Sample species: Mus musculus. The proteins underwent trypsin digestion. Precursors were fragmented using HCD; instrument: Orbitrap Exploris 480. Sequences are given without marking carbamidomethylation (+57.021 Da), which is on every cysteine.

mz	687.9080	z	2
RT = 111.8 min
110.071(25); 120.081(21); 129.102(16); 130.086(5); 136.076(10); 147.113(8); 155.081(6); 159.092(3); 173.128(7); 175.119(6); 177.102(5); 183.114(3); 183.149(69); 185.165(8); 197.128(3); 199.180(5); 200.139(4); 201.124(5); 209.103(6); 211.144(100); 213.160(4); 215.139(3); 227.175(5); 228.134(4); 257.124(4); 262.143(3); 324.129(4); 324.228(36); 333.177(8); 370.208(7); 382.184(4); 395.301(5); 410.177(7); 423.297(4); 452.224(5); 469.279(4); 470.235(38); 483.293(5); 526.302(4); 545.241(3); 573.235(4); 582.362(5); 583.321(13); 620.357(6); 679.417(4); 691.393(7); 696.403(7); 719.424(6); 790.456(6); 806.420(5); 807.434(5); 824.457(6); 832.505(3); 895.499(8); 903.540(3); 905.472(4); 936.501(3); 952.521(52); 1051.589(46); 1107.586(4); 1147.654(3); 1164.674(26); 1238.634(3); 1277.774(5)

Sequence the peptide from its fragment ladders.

The precursor's neutral mass is 1373.801 Da, given m/z 687.9080 and charge 2+.

The y-ion series, read from the C-terminus, with a start of 19.018 (water plus a proton):
y1 147.113: +128.095 = K
y2 262.143: +115.030 = D
y3 333.177: +71.034 = A
y4 470.235: +137.058 = H
y5 583.321: +113.086 = L/I
y6 696.403: +113.082 = L/I
y7 824.457: +128.054 = Q
y8 895.499: +71.042 = A
y9 952.521: +57.022 = G
y10 1051.589: +99.068 = V
y11 1164.674: +113.085 = L/I
From: last y ion; to: whole peptide (MH+); difference: 210.13 = a mass that would fit L/I + P

Reading from the N-terminal end, the b series starts at a proton (1.007):
b2 211.144: +210.137 = a mass that would fit L/I + P
b3 324.228: +113.084 = L/I
b4 423.297: +99.069 = V
b(n) 679.417: +256.120 = tentatively Q + Q

Putting the steps together: (210.137 Da)LVGAQLLHADK. This is not a full sequence. Any L could be I.

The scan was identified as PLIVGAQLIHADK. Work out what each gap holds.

PL accounts for the 210.137 gap (calc. 210.137).
Its calculated mass is 1373.803 Da, and the precursor gives 1373.801.

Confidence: 0.99
Peak annotations:
211.14  b2
183.15  a2
952.52  y9
1051.59  y10
470.24  y4
324.23  b3
1164.67  y11
110.07  immonium H
129.10  y1-H2O
583.32  y5
185.17  int IV-CO
333.18  y3
895.50  y8
147.11  y1
370.21  int GAQL
696.40  y6
824.46  y7
209.10  int HA
807.43  y7-NH3
130.09  y1-NH3
395.30  a4
227.18  int LI
452.22  y4-H2O
199.18  int LI-CO
423.30  b4
257.12  int GAQ
324.13  int HAD
526.30  y10²⁺
228.13  int VGA
213.16  int IV
679.42  b7
1147.65  y11-NH3
262.14  y2